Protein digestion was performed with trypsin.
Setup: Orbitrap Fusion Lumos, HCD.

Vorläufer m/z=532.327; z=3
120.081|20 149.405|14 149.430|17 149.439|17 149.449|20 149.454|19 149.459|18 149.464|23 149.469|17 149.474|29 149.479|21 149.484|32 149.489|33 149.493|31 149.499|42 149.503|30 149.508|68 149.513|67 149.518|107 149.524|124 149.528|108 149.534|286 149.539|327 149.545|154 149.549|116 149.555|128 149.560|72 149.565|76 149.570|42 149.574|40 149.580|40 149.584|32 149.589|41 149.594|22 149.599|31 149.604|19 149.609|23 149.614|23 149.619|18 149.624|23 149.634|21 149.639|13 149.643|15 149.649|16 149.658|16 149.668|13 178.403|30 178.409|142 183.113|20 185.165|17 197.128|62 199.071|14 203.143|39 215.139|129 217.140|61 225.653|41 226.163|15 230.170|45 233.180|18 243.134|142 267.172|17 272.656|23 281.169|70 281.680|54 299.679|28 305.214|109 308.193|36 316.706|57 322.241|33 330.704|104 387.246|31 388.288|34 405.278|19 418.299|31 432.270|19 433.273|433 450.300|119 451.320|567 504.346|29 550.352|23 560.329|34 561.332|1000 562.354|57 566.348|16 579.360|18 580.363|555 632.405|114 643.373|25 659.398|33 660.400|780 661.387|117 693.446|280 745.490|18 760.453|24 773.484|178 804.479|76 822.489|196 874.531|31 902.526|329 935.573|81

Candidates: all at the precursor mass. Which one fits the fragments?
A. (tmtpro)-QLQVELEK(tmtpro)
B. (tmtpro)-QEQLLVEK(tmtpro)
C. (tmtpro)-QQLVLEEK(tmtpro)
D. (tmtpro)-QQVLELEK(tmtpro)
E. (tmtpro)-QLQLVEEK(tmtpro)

Option: D; peptide: (tmtpro)-QQVLELEK(tmtpro). Counting the matched b and y ions gives 8 for A, 4 for B, 7 for C, 11 for D and 4 for E.

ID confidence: 99%
Identified fragments:
- 215.14: int(LE-28)
- 226.16: y1^2+
- 243.13: int(LE)
- 281.68: y2-18^2+
- 305.21: intact tag
- 405.28: a1
- 433.27: b1
- 451.32: y1
- 561.33: b2
- 562.35: y2-18
- 580.36: y2
- 632.41: a3
- 643.37: b3-17
- 660.40: b3
- 693.45: y3
- 745.49: a4
- 773.48: b4
- 804.48: y4-18
- 822.49: y4
- 874.53: a5
- 902.53: b5
- 935.57: y5